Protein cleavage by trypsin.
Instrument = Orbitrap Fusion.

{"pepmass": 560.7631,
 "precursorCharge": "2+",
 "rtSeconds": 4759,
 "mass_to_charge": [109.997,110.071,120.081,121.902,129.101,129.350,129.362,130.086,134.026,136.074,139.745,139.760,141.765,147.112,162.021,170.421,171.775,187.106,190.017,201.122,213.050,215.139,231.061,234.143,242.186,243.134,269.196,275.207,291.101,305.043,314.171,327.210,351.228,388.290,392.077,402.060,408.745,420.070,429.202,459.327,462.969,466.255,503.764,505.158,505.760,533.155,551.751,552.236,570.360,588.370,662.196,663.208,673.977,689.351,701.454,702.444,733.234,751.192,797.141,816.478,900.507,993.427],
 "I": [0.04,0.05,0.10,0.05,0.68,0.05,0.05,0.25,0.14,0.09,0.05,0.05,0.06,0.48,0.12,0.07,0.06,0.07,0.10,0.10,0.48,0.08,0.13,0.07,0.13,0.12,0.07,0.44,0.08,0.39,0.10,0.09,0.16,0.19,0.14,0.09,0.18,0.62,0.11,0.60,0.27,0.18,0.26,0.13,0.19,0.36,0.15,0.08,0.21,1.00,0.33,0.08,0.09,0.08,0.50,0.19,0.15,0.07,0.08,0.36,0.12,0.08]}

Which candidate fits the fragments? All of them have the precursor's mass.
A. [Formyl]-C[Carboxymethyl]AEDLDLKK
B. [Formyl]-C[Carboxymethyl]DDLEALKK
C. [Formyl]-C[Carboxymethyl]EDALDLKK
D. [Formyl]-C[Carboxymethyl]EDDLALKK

Select B ([Formyl]-C[Carboxymethyl]DDLEALKK). Ion matches (b and y): 6 for A, 16 for B, 6 for C and 8 for D.

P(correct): 0.90
Peak annotations: 147.112: y1, 275.207: y2, 388.290: y3, 459.327: y4, 588.370: y5, 701.454: y6, 351.228: y6²⁺, 816.478: y7, 408.745: y7²⁺, 466.255: y8²⁺, 190.017: b1, 305.043: b2, 420.070: b3, 533.155: b4, 662.196: b5, 733.234: b6, 129.101: y1-H2O, 130.086: y1-NH3, 570.360: y5-H2O, 402.060: b3-H2O, 162.021: a1, 392.077: a3, 505.158: a4, 551.751: p-H2O²⁺, 215.139: int. LE-CO, 231.061: int. DD, 242.186: int. LK, 243.134: int. LE, 314.171: int. LEA